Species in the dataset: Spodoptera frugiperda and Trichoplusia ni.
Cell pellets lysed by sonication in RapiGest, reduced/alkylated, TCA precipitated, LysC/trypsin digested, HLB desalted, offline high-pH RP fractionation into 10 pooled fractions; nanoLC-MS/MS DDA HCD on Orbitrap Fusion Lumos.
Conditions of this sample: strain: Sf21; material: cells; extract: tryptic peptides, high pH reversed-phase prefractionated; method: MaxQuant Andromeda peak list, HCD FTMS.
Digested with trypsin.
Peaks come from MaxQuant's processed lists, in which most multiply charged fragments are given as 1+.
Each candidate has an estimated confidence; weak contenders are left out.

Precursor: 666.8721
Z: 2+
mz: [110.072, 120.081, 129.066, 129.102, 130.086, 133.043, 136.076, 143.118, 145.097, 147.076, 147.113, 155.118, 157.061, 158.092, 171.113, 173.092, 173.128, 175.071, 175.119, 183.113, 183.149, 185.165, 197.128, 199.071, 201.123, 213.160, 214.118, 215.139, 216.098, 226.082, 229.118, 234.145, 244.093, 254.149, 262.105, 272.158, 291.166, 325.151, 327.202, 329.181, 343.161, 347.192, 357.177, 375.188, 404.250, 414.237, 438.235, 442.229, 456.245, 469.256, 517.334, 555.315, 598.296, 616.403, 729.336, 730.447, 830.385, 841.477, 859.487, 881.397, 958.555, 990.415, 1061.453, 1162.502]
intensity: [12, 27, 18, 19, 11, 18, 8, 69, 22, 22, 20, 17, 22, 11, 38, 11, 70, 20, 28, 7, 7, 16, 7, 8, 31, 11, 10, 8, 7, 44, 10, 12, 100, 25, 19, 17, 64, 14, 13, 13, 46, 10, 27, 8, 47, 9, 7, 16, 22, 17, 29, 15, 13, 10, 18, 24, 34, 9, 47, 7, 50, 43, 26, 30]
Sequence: SSSIVENVLIGSK
Match probability: 99%
Alternatives: -
PTMs: none
Elemental formula: C57H101N15O21
Precursor mass error: +0.0 ppm
Ion assignments: 129.102 [y1-H2O+], 130.086 [y1-NH3+], 147.076 [a2+], 147.113 [y1+], 157.061 [b2-H2O+], 175.071 [b2+], 234.145 [y2+], 244.093 [b3-H2O+], 262.105 [b3+], 291.166 [y3+], 325.151 [int VEN-H2O], 327.202 [int NVL], 343.161 [int VEN], 347.192 [a4+], 357.177 [b4-H2O+], 375.188 [b4+], 404.250 [y4+], 442.229 [int VENV], 456.245 [b5-H2O+], 517.334 [y5+], 616.403 [y6+], 730.447 [y7+], 841.477 [y8-H2O+], 859.487 [y8+], 958.555 [y9+]